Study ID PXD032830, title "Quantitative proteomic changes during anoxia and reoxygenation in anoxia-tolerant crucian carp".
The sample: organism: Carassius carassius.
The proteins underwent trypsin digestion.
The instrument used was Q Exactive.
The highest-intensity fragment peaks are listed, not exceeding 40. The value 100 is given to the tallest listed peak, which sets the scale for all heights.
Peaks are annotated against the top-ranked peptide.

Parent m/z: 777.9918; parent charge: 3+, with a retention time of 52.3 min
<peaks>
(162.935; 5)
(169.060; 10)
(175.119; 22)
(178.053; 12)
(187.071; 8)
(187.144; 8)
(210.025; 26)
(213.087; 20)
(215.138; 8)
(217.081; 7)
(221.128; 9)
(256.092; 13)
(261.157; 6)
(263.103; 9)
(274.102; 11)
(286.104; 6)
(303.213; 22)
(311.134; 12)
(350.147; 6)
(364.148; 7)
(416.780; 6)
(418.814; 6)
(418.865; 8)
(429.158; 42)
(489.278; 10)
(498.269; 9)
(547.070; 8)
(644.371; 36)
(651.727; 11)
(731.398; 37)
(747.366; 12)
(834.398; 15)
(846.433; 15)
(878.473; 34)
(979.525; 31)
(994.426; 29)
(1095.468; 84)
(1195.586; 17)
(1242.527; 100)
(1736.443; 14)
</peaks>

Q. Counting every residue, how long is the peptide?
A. It contains 21 residues.

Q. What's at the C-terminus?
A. R, that is, arginine.

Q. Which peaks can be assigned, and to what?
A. y10 1242.527, y9 1095.468, int(PDTD) 429.158, y8 994.426, y1 175.119, y2 303.213, int(PD) 213.087, y7 834.398, b3-H2O 256.092, y6 747.366, b3 274.102, b2-H2O 169.060, y4 489.278, b2 187.071, int(DT) 217.081

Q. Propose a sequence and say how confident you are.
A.
1. EGSMGTPDTDVFTC[+57.0215]SEEGEKR - 0.99
Another precursor seems to contribute: LTFDTTFSPNTGKK/2 at m/z 778.90, with b2 215.138, y6 644.371, y7 731.398, y8 878.473, y9 979.525, y11 1195.586